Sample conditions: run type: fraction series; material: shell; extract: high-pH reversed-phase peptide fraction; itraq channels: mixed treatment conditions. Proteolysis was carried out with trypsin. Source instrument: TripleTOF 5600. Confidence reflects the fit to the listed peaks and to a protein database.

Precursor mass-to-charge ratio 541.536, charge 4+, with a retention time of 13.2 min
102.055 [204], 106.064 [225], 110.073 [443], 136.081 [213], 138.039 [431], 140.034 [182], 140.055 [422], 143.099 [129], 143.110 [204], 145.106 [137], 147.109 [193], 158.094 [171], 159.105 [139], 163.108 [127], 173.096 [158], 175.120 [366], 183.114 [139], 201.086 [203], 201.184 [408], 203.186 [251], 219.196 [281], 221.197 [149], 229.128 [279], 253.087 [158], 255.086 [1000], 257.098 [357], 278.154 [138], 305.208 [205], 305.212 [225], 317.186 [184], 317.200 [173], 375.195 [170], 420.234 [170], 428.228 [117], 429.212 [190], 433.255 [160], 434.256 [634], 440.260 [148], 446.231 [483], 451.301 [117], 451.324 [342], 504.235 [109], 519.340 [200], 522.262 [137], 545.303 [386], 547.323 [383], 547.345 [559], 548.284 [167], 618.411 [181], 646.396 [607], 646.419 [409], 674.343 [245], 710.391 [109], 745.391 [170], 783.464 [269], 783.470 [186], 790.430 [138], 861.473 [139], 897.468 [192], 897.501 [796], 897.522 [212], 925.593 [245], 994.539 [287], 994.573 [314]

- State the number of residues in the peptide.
  17 residues.

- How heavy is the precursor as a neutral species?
  By the relation M = (m/z − 1.00728) × 4, M is 2162.115 Da.

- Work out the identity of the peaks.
  - 102.055: Imm-E
- 110.073: Imm-H
- 158.094: y1-NH3
- 175.120: y1
- 229.128: y2-NH3
- 305.212: intact tag
- 428.228: y4-H2O
- 429.212: y4-NH3
- 434.256: b1
- 440.260: b5-H2O^2
- 446.231: y4
- 519.340: a2
- 545.303: y5
- 547.345: b2
- 618.411: a3
- 646.419: b3
- 674.343: y6
- 745.391: y7
- 783.464: b4
- 897.501: b5
- 994.573: b6

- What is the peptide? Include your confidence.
  [iTRAQ8plex]-ELVHNPPPTEAEVEAAR [high]

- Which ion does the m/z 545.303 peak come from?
  At m/z 545.303 the ion is y5, which denotes the last 5 residues (VEAAR), charge 1+.

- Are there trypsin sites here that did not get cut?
  Zero.

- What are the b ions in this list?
  b1, b2, b3, b4, b5 and b6.

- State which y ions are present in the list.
  y1, y4, y5, y6 and y7.